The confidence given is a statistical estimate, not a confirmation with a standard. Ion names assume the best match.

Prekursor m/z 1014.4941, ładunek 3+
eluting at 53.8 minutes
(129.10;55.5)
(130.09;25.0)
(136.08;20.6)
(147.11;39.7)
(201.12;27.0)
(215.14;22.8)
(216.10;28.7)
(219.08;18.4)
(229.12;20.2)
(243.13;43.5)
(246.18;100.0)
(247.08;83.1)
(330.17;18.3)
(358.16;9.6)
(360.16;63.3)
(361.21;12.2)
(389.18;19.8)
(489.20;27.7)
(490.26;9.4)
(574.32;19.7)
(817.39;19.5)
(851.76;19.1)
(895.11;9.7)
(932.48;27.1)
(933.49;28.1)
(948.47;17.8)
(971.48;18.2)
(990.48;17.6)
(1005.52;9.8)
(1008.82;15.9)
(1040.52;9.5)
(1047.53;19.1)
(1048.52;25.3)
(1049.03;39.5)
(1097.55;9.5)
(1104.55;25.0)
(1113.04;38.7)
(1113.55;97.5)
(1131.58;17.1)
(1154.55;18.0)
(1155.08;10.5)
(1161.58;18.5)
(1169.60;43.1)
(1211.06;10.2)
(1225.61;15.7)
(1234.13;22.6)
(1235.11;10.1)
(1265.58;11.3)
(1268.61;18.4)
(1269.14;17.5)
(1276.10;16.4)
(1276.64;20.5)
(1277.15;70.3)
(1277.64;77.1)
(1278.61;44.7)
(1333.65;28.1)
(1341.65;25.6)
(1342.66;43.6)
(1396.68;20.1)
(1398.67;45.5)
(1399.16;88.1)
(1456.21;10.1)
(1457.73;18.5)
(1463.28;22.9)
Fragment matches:
m/z 147.11: y1 +K
m/z 246.18: y2 +V
m/z 361.21: y3 +D
m/z 490.26: y4 +E
m/z 1396.68: y12
m/z 948.47: y16(2+)
m/z 1048.52: y18(2+) +SL
m/z 1113.04: y19(2+) +E
m/z 1169.60: y20(2+) +I
m/z 1277.15: y22(2+) +SQ
m/z 1341.65: y23(2+) +E
m/z 932.48: y24(3+) +L
m/z 247.08: b2 +MD
m/z 360.16: b3 +L
m/z 489.20: b4 +E
m/z 817.39: b7 +SQI
m/z 1276.64: b22(2+)
m/z 1398.67: b24(2+) +ED
m/z 129.10: y1-18
m/z 130.09: y1-17
m/z 1104.55: y19-17(2+)
m/z 1268.61: y22-17(2+)
m/z 219.08: a2
m/z 1008.82: prec-17(3+)
m/z 201.12: int. SL
m/z 215.14: int. LE-28
m/z 216.10: int. SQ
m/z 229.12: int. DL
m/z 243.13: int. LE
m/z 330.17: int. LES
m/z 358.16: int. DLE
m/z 136.08: imm(Y)
m/z 1049.03: y18(2+) isotope
m/z 1399.16: b24(2+) isotope
Peptide: MDLESQIESLKEELGSLSRNYEEDVK 0.90
PTMs: none; Bonds covered: 12 of 25; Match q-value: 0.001; Protein match: Phakinin (BFSP2, Q13515); Measured neutral mass: 3040.460 Da

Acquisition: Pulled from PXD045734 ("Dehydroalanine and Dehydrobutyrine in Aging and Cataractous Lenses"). Sample species: Homo sapiens. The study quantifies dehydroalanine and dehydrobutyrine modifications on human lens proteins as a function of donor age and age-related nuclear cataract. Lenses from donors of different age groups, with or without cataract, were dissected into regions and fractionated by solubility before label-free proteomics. Proteins were subjected to digestion with trypsin. The instrument was Q Exactive, and the fragmentation method was HCD.